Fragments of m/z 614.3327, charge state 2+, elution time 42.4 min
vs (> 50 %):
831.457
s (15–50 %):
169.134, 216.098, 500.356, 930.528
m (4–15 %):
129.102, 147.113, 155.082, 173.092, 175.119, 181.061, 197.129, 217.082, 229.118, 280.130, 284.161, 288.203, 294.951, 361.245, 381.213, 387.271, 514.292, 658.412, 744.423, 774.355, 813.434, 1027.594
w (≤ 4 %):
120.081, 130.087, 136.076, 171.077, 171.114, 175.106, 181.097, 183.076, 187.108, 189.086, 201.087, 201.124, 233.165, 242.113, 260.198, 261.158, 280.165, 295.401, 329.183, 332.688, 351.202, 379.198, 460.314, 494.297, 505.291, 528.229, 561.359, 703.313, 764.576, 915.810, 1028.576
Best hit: EAPVSEDLVIR [99%]
Modified residues: none
Elemental formula: C53H90N14O19
Calculated monoisotopic mass: 1226.6507 Da
Error: +0.1 ppm
Intensity explained: 69%
Cleavages seen: 8 of 10
Organism: Homo sapiens
Residues whose order the peaks leave open: E1-A2, E6-D7
Peaks accounted for:
175.119,y1
288.203,y2
387.271,y3
500.356,y4
744.423,y6
831.457,y7
930.528,y8
514.292,y9^2+
201.087,b2
505.291,y9-H2O^2+
183.076,b2-H2O
280.130,b3-H2O
379.198,b4-H2O
173.092,a2
169.134,int. PV-CO
187.108,int. VS
189.086,int. SE-CO
197.129,int. PV
201.124,int. DL-CO
217.082,int. SE
229.118,int. DL
284.161,int. PVS
528.229,int. PVSED

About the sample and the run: The origin of the sample is Homo sapiens. Fragmentation = HCD.